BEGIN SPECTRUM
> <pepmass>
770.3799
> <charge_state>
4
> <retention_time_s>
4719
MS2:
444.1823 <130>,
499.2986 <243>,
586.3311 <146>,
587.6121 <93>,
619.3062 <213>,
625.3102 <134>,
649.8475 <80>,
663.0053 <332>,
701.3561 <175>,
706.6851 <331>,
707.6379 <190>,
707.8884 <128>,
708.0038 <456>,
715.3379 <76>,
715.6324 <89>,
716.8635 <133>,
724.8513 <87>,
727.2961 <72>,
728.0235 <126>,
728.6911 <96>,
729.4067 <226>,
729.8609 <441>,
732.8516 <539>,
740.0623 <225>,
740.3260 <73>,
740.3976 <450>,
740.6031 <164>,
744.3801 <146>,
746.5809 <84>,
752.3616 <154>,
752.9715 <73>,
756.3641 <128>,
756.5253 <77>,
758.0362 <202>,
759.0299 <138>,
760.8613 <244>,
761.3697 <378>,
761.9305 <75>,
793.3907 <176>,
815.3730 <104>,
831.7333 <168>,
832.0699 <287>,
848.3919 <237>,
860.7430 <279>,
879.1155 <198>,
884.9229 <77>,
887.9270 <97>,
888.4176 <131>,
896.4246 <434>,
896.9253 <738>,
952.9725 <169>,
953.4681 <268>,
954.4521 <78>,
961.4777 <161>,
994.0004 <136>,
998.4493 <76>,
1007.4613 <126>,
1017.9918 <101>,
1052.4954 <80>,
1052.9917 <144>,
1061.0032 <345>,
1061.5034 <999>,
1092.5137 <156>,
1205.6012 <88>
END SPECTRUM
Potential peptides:
- N(deam)GRDPGEVRPDITHQSLLMLM(ox)DSPLNR	0.85
- another sequence or form	0.15
Mods: deamidation on N1 and oxidation on M21 | Formula: C128H212N40O44S2 | Calculated mass: 3077.5023 Da | Precursor error: -3.8 ppm | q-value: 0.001 | Species: Mus musculus | Order not shown by the fragments: N1-D4, P5-E7, V8-S16, P24-R27
Assignments:
mz,ion
499.2986,y4
586.3311,y5 +S
701.3561,y6 +D
848.3919,y7 +M(ox)
961.4777,y8 +L
1092.5137,y9 +M
1205.6012,y10 +L
879.1155,y23 3+
444.1823,b4
727.2961,b7 +PGE
587.6121,b16 3+
625.3102,b17 3+ +L
994.0004,b18 2+ +L
663.0053,b18 3+
706.6851,b19 3+ +M
744.3801,b20 3+ +L
793.3907,b21 3+ +M(ox)
831.7333,b22 3+ +D
860.7430,b23 3+ +S
1061.5034,b10-H2O
832.0699,b22 3+ iso1

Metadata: This sample is of Mus musculus origin. Recorded for this sample: strain: mouse embryonic stem cells; material: nuclear extract; treatment: DSSO cross-linking; extract: anti-ARID1A immunoprecipitation, high-pH reversed-phase fractionated. Proteolytic enzyme: trypsin. The instrument was Orbitrap Fusion Lumos, and the fragmentation method was CID.